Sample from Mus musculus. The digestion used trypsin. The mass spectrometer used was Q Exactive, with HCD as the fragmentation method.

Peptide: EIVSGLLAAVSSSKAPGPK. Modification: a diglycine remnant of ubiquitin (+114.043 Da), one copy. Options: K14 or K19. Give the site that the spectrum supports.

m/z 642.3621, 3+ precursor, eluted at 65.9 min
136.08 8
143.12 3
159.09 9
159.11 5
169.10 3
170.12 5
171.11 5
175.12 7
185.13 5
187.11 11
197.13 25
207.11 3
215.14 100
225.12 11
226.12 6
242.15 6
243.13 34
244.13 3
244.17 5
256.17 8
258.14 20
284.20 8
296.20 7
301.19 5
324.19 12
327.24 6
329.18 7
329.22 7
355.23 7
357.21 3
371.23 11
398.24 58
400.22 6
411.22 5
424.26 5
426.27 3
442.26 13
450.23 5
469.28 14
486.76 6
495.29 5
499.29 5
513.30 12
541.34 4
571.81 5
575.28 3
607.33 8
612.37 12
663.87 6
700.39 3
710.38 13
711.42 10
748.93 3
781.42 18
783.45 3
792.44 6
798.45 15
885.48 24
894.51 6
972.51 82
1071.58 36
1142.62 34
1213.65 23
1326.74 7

K14 bears the modification, and the peptide is EIVSGLLAAVSSSK[GG]APGPK. Compatible with y3 at 301.19, y4 at 398.24 and y5 at 469.28: K14. Not compatible: K19.

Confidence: 0.99
Ions assigned: a2 at 215.14, y9 at 972.51, y4 at 398.24, y10 at 1071.58, b2 at 243.13, y11 at 1142.62, y8 at 885.48, y12 at 1213.65, SGL internal at 258.14, y7-NH3 at 781.42, y7 at 798.45, y5 at 469.28, b3-H2O at 324.19, SGLL internal at 371.23, b2-H2O at 225.12, VS internal at 187.11, y6 at 711.42, GLL internal at 284.20, y12++ at 607.33, LAA internal at 256.17, y13 at 1326.74, AAVS internal at 329.18, GLLA internal at 355.23, AAV internal at 242.15, y16++ at 792.44, APG internal at 226.12, y9++ at 486.76, y13++ at 663.87, GL internal at 171.11, y3 at 301.19, VS-CO internal at 159.11, LA internal at 185.13, b4-H2O at 411.22, y11++ at 571.81, y2 at 244.17, IVSG internal at 357.21, GL-CO internal at 143.12, VSG internal at 244.13, y15++ at 748.93, AP internal at 169.10